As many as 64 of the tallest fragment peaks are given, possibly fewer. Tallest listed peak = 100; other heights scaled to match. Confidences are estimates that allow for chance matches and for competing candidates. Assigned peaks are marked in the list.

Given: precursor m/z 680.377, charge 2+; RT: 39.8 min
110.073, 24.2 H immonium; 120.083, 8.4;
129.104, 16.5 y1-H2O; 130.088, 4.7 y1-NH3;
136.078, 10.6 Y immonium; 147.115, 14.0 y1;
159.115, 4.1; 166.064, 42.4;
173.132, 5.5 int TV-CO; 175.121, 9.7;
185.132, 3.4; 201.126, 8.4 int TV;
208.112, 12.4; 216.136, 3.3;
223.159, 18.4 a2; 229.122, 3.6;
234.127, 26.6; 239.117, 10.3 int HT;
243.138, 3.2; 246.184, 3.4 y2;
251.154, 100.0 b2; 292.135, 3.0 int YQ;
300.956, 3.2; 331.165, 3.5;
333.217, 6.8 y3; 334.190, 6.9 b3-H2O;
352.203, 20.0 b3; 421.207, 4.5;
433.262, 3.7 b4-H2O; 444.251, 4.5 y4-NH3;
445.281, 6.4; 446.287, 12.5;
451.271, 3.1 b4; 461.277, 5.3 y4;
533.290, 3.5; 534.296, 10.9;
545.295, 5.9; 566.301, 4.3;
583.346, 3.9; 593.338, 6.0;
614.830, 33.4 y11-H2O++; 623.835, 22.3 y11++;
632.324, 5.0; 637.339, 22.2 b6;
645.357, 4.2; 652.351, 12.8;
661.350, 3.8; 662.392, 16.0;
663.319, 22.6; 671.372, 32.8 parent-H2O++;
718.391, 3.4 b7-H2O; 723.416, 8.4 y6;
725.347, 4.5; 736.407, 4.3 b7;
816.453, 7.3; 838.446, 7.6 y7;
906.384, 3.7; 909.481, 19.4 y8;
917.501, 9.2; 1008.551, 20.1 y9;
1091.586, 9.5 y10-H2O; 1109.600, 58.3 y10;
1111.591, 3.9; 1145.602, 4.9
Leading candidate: IHTVADVYQSVK
Certainty: firm, 99%
Modified residues: none
Calculated mass: 1358.7194 Da
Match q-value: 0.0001
Residues whose order the peaks leave open: none
Likely interfering peptide: SKDITSIAPAMAR (2+, m/z 680.88): y1 175.12, b2 216.14, b3 331.17, y5 545.30, b8 816.45, y9 917.50

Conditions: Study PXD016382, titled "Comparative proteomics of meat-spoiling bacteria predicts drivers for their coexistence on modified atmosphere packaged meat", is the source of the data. Sample details: material: bacterial cells; medium: meat simulation medium; time: exponential growth phase. Proteolysis: trypsin. The instrument was Q Exactive HF-X, and the fragmentation method was HCD.